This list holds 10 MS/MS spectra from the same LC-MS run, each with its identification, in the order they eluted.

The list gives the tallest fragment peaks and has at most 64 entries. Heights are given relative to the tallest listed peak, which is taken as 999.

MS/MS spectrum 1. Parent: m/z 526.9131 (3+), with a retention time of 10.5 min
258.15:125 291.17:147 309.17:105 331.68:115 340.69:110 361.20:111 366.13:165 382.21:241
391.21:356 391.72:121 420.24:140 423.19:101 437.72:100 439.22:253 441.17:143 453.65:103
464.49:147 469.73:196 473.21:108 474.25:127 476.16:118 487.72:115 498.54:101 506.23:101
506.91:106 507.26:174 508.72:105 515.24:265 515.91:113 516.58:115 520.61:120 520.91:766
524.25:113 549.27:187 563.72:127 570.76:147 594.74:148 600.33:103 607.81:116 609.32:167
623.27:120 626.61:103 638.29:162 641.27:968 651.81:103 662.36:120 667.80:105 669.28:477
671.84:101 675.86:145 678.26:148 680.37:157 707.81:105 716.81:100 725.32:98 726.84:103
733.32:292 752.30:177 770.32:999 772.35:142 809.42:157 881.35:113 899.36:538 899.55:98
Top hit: LKHETAEEDSYEK [99%]
Mods: none
Neutral mass: 1577.717 Da
Order taken from the database: H3-A6, D9-S10, Y11-E12
Peak annotations: 258.15 [y2-H2O], 331.68 [b6-H2O^2], 340.69 [b6^2], 439.22 [y3], 441.17 [y7-H2O^2], 469.73 [b8^2], 520.91 [precursor-H2O^3], 570.76 [b10^2], 623.27 [y5-H2O], 641.27 [y5], 662.36 [b6-H2O], 669.28 [y11^2], 680.37 [b6], 707.81 [b12-H2O^2], 716.81 [b12^2], 733.32 [y12^2], 752.30 [y6-H2O], 770.32 [y6], 809.42 [b7], 881.35 [y7-H2O], 899.36 [y7]

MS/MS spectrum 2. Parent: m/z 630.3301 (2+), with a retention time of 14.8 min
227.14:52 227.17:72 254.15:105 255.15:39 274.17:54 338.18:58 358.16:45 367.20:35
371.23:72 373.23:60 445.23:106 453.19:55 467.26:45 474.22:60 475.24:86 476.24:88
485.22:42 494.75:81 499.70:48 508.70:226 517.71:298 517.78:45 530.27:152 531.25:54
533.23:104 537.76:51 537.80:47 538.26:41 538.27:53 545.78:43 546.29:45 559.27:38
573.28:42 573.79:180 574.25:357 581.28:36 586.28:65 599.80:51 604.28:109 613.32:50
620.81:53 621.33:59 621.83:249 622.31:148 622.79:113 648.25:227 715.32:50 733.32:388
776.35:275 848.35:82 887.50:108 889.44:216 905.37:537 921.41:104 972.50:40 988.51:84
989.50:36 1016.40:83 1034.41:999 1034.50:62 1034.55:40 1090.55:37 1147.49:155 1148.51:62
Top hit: LSAVLKDENDR [99%]
Mods: none
Neutral mass: 1258.646 Da
Order taken from the database: E8-R11
Peak annotations: 254.15 [b3-H2O], 371.23 [b4], 494.75 [y8^2], 530.27 [y9^2], 533.23 [y4], 573.79 [y10^2], 621.33 [precursor-H2O^2], 621.83 [precursor-NH3^2], 648.25 [y5], 776.35 [y6], 889.44 [y7], 988.51 [y8]

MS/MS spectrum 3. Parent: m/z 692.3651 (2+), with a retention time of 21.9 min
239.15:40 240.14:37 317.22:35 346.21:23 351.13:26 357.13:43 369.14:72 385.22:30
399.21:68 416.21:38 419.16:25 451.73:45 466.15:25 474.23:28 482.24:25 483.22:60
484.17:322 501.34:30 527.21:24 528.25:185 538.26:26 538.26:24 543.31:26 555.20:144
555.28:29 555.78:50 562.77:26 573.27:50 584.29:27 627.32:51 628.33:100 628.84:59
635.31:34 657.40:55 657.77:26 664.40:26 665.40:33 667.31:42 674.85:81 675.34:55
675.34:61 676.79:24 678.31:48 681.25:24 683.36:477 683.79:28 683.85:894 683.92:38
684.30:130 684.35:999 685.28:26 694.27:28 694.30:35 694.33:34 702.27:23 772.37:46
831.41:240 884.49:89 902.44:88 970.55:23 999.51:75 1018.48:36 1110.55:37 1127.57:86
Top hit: QKQDGYYAIGIK [99%]
Mods: none
Neutral mass: 1382.716 Da
Order taken from the database: G5-Y6, A8-I9, I11-K12
Peak annotations: 239.15 [b2-H2O], 240.14 [b2-NH3], 317.22 [y3], 385.22 [b3], 482.24 [b4-H2O], 483.22 [b4-NH3], 501.34 [y5], 555.28 [y10-H2O^2], 562.77 [b10^2], 628.33 [y11^2], 664.40 [y6], 683.36 [precursor-H2O^2], 683.85 [precursor-NH3^2], 884.49 [y8], 999.51 [y9], 1110.55 [y10-NH3], 1127.57 [y10]

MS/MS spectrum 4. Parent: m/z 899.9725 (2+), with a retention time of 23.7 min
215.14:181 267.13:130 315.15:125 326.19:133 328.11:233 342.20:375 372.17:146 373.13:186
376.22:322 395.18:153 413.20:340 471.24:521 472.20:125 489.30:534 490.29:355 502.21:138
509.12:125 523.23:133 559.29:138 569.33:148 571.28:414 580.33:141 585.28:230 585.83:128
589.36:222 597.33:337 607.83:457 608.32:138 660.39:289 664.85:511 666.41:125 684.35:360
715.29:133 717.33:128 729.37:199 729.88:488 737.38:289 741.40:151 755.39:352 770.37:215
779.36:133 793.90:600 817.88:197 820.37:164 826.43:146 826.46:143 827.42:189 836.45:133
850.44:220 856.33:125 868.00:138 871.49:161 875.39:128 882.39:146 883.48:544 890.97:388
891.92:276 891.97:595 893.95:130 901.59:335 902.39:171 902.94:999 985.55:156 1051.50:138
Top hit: VIEENPDDKVAVTELK [99%]
Mods: none
Neutral mass: 1797.930 Da
Order taken from the database: P6-V10, T13-E14, L15-K16
Peak annotations: 328.11 [int PDD], 342.20 [b3], 372.17 [int IEE], 373.13 [int EEN], 471.24 [b4], 490.29 [y4], 585.28 [b5], 589.36 [y5], 607.83 [y11^2], 660.39 [y6], 664.85 [y12^2], 729.37 [y13^2], 770.37 [b14^2], 779.36 [b7-H2O], 793.90 [y14^2], 850.44 [y15^2], 890.97 [precursor-H2O^2], 985.55 [y9-NH3]

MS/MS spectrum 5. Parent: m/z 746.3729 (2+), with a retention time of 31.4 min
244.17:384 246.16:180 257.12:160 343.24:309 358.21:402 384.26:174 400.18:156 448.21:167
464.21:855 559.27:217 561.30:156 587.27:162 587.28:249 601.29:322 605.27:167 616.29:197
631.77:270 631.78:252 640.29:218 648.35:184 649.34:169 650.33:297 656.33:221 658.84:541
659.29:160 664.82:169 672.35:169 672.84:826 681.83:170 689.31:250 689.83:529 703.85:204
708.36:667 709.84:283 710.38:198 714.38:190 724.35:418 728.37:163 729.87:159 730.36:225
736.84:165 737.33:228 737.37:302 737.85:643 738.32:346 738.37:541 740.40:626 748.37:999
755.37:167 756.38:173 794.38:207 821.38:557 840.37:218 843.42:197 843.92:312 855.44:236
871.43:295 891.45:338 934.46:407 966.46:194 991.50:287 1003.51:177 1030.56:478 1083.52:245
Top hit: FPENIIEQYPNK [90%]
Mods: none
Neutral mass: 1490.731 Da
Order taken from the database: P2-I5, Q8-Y9, P10-K12
Peak annotations: 358.21 [y3], 601.29 [b5], 649.34 [y5], 672.84 [y11^2], 714.38 [b6], 737.37 [precursor-H2O^2], 843.42 [b7], 891.45 [y7]

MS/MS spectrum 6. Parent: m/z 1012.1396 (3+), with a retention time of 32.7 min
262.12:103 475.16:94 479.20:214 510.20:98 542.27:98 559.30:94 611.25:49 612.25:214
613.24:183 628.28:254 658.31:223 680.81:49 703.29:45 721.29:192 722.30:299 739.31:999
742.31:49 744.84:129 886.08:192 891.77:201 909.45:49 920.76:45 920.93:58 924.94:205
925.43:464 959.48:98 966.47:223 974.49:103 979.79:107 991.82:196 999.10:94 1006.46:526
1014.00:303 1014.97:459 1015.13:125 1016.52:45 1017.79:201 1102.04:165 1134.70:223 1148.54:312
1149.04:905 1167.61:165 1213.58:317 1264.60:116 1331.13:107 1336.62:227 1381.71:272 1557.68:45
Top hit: NFTM[Oxidation]TQPGLPDTNIQDHSGYLQFEHK [90%]
Mods: oxidation on M4
Neutral mass: 3033.397 Da
Order taken from the database: N1-F2, P7-L9, D11-I14, D16-K26
Peak annotations: 262.12 [b2], 510.20 [b4], 542.27 [y4-H2O], 611.25 [b5], 680.81 [y11^2], 721.29 [b6-H2O], 739.31 [b6], 744.84 [y12^2], 966.47 [y16^2], 1006.46 [b9], 1014.97 [y17^2], 1148.54 [y20^2], 1336.62 [y23^2]

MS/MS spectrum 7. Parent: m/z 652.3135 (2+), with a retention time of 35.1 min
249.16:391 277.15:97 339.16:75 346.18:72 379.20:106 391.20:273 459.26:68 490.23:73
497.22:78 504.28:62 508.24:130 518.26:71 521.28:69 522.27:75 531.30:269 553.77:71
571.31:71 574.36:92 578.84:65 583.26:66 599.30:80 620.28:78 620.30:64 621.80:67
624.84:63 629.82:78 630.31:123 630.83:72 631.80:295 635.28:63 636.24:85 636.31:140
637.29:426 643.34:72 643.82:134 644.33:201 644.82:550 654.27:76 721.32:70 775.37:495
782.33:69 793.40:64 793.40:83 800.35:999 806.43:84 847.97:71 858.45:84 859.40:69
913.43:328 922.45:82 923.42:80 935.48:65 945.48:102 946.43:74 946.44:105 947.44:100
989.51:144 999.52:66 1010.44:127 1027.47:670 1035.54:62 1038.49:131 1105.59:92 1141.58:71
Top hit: YLNLYEEMTK [99%]
Mods: none
Neutral mass: 1302.612 Da
Order taken from the database: Y1-L2, M8-K10
Peak annotations: 249.16 [a2], 277.15 [b2], 379.20 [y3], 391.20 [b3], 490.23 [y4-H2O], 504.28 [b4], 508.24 [y4], 637.29 [y5], 782.33 [y6-H2O], 800.35 [y6], 913.43 [y7], 1010.44 [y8-NH3], 1027.47 [y8]

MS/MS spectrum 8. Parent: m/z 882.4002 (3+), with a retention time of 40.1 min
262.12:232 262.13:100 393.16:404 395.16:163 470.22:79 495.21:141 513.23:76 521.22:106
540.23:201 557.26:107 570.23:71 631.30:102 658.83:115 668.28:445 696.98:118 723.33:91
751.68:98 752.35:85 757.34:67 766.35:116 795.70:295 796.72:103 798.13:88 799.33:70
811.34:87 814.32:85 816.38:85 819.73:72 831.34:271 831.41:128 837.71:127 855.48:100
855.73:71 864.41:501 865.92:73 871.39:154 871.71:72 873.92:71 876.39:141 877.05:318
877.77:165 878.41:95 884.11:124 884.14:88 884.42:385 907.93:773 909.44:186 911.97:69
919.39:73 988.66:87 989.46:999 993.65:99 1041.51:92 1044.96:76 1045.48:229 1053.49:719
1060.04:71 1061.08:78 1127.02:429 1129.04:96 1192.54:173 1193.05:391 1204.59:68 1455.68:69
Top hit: FNMFQYSPVSADHEFSAHFIDR [90%]
Mods: none
Neutral mass: 2644.179 Da
Order taken from the database: F1-N2, P8-V9, S10-R22
Peak annotations: 262.12 [b2], 393.16 [b3], 470.22 [int PVSAD], 521.22 [int NMFQ], 540.23 [b4], 668.28 [b5], 751.68 [y19^3], 757.34 [y13-H2O^2], 766.35 [y13^2], 814.32 [b6-NH3], 831.34 [b6], 864.41 [y15^2], 876.39 [precursor-H2O^3], 907.93 [y16^2], 989.46 [y17^2], 1044.96 [y18-NH3^2], 1053.49 [y18^2], 1127.02 [y19^2], 1192.54 [y20^2], 1193.05 [y20^2 isotope]

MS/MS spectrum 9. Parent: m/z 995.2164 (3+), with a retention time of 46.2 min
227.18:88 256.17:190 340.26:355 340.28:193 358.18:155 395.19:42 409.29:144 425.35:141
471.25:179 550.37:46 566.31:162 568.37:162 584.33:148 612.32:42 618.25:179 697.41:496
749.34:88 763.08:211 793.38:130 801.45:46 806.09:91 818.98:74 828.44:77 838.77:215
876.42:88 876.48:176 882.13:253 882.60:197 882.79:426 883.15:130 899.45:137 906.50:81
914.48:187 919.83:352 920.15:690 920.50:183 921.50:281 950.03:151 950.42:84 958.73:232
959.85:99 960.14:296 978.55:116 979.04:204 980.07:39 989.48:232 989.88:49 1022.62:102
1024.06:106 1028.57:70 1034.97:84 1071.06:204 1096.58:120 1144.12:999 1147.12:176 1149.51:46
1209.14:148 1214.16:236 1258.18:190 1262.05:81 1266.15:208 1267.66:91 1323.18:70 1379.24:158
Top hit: LLILDEPFSGFDPVNANVIKDEILALK [90%]
Mods: none
Neutral mass: 2982.627 Da
Order taken from the database: P7-S9, P13-K27
Peak annotations: 340.26 [b3], 471.25 [int ILDE], 550.37 [b5-H2O], 568.37 [b5], 697.41 [b6], 818.98 [y15^2], 876.48 [y16^2], 882.13 [y24^3], 950.03 [y17^2], 978.55 [y18^2], 1028.57 [b9], 1144.12 [y21^2], 1266.15 [y23^2], 1379.24 [y25^2]

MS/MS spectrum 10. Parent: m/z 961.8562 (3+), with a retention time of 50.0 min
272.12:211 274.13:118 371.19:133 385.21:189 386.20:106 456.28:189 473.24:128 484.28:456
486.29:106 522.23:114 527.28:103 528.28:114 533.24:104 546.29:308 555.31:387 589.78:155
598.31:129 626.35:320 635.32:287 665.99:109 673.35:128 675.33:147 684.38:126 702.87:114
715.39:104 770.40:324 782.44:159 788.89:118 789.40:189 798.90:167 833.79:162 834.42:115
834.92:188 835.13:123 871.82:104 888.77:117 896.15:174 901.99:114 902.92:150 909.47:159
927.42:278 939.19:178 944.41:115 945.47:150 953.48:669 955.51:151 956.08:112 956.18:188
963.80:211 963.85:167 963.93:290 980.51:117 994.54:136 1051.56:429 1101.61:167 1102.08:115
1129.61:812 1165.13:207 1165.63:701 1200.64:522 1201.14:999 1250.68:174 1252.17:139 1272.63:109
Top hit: AEALVAAGVDAIIIDTAHGHTEGVVNVLK [90%]
Mods: none
Neutral mass: 2882.547 Da
Order taken from the database: A1-A3, G8-V9, D10-I12, D15-K29
Peak annotations: 272.12 [b3], 385.21 [b4], 456.28 [y4-NH3], 484.28 [b5], 555.31 [b6], 626.35 [b7], 782.44 [b9], 788.89 [y15^2], 901.99 [y17^2], 956.18 [precursor-NH3^3], 1051.56 [y20^2], 1129.61 [y22^2], 1165.13 [y23^2], 1200.64 [y24^2], 1201.14 [y24^2 isotope]

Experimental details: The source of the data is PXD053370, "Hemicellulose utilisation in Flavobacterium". Sample origin: Flavobacterium sp. F52. Recorded for this sample: strain: DSM2064 (UW101); material: whole cells; medium: minimal A medium with xyloglucan. Proteolysis: trypsin. What were the spectra measured on? Orbitrap Fusion.